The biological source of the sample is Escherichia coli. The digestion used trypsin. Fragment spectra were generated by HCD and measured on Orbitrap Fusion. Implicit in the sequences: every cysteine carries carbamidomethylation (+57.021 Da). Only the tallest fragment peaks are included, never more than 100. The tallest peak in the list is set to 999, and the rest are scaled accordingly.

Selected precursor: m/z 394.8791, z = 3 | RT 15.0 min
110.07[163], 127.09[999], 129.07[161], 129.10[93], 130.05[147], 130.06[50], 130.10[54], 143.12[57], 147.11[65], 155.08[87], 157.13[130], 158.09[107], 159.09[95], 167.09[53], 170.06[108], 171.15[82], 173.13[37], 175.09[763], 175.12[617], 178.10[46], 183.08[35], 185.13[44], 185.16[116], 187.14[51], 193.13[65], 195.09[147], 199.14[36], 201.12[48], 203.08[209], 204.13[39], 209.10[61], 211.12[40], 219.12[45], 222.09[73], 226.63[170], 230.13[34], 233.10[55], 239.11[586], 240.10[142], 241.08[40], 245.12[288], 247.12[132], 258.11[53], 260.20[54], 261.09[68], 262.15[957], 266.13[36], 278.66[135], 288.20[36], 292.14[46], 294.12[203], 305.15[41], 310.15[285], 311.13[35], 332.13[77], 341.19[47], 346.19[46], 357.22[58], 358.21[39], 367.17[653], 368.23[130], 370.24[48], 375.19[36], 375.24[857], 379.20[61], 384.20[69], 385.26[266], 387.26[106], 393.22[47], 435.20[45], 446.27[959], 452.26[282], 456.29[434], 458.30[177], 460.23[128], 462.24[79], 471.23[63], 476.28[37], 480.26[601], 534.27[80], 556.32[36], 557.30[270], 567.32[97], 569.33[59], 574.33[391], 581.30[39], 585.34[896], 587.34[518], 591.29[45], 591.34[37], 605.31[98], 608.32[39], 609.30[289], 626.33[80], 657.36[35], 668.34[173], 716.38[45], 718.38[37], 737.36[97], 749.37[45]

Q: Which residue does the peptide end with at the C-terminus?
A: Arginine, i.e. R.

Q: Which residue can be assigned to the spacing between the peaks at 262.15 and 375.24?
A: The gap is 113.09, which matches leucine or isoleucine (L/I), residue mass 113.08.

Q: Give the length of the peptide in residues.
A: 11 amino acid residues.

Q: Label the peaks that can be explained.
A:
* 110.07 = immonium H
* 129.07 = int AG
* 157.13 = int AI-CO
* 158.09 = y1-NH3
* 173.13 = int IS-CO
* 175.12 = y1
* 185.13 = int AI
* 201.12 = int IS
* 209.10 = int HA
* 211.12 = a2
* 239.11 = b2
* 240.10 = int EQ-H2O
* 245.12 = y2-NH3
* 258.11 = int EQ
* 262.15 = y2
* 266.13 = int HAG
* 278.66 = y5-H2O^2+
* 292.14 = b3-H2O
* 305.15 = b6^2+
* 310.15 = b3
* 357.22 = y3-H2O
* 358.21 = y3-NH3
* 367.17 = b4
* 375.24 = y3
* 446.27 = y4
* 452.26 = a5
* 462.24 = b5-H2O
* 480.26 = b5
* 556.32 = y5-H2O
* 557.30 = y5-NH3
* 574.33 = y5
* 581.30 = a6
* 591.29 = b6-H2O
* 609.30 = b6
* 737.36 = b7

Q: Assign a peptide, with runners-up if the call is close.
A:
1) THAGIEQAISR (confidence 0.99)
Likely interfering peptide: AMEAPLR/2 at m/z 394.21, with b2 203.08, y2 288.20, b3 332.13, y3 385.26, y4 456.29, y5 585.34, y6 716.38